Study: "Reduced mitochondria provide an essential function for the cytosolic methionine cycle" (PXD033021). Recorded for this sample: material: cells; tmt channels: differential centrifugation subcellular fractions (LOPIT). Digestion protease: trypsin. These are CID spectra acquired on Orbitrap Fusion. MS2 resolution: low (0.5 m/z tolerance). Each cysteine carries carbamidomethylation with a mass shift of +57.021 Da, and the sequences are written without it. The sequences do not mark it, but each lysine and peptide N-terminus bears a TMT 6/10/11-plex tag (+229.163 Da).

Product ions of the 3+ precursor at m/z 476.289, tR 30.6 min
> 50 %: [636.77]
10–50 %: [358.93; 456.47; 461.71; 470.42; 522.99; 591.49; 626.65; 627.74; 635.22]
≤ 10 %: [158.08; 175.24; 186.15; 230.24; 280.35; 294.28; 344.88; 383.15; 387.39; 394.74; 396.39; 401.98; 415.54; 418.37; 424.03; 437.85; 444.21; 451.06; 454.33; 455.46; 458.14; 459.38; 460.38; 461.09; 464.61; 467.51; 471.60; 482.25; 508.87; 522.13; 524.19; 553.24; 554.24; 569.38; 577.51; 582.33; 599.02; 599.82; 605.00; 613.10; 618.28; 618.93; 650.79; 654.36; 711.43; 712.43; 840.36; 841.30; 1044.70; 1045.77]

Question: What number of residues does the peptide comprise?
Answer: 9 residues long.

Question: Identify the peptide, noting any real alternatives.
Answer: KEGTAVHAR, 0.99

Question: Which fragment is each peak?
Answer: 175.24 y1; 294.28 b1++; 358.93 b2++; 387.39 b3++; 394.74 b7+++; 437.85 b4++; 470.42 precursor-H2O+++; 522.99 b6++; 591.49 b7++; 626.65 b8++; 711.43 y7; 712.43 y7 isotope; 1044.70 b6; 1045.77 b6 isotope

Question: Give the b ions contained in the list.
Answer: b1, b2, b3, b4, b6, b7 and b8.

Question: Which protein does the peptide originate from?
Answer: 60S ribosomal protein L25 (PAPYR_9730, A0ABQ8UET1), residues 4 to 12.

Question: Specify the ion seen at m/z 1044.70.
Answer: The ion at m/z 1044.70 is b6, corresponding to the first 6 residues (KEGTAV), charge 1+.

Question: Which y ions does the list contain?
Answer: y1 and y7.